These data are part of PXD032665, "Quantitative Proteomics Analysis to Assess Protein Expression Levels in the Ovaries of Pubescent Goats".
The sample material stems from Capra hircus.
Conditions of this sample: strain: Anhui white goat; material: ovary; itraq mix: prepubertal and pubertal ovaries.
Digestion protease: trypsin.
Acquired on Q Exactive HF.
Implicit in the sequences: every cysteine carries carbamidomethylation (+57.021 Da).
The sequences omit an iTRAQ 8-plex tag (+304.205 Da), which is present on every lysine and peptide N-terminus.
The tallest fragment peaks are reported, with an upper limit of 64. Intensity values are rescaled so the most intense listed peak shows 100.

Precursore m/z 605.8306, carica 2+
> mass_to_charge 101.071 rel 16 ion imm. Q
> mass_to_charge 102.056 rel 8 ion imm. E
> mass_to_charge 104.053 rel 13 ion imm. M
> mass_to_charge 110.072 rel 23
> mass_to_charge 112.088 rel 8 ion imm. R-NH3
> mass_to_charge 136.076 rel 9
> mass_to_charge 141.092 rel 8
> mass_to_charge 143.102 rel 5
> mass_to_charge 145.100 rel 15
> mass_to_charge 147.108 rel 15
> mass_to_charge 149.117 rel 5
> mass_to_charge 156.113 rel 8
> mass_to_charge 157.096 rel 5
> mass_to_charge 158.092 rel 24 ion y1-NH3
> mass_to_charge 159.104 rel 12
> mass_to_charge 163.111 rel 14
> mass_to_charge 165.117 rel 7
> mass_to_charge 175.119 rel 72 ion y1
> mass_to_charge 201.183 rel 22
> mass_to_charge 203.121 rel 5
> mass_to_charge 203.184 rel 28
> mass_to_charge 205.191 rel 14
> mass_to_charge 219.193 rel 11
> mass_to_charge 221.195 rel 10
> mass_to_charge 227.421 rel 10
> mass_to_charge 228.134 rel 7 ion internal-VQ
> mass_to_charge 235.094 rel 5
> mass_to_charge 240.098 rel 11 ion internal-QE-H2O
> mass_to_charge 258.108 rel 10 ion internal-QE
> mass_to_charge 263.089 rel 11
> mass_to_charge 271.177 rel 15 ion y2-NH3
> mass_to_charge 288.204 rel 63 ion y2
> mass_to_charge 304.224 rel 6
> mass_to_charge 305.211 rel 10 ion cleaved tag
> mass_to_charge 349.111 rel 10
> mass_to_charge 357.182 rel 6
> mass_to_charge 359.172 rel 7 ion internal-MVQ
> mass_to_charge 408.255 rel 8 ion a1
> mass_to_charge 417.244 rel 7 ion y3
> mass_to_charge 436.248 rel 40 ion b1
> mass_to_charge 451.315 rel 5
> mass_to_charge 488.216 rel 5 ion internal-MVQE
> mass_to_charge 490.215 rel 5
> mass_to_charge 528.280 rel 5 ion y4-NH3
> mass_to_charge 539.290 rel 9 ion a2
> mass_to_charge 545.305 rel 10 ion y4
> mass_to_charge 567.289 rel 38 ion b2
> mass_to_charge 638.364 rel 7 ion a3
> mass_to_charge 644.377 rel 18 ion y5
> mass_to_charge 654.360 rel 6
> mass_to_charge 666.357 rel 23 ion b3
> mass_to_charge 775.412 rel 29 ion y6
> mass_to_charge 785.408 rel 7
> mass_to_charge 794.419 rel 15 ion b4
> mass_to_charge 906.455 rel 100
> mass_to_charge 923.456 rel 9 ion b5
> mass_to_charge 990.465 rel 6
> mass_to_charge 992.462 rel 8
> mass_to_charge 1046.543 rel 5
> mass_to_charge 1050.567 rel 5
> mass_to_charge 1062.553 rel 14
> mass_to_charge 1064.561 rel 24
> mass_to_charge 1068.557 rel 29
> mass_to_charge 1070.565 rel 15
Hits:
1. MMVQELR (0.99)
Formula: C44[13C]7H91N14[15N]O14S2
Precursor error: -4.1 ppm
Share of listed intensity explained: 50%
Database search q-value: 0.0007
Order not shown by the fragments: none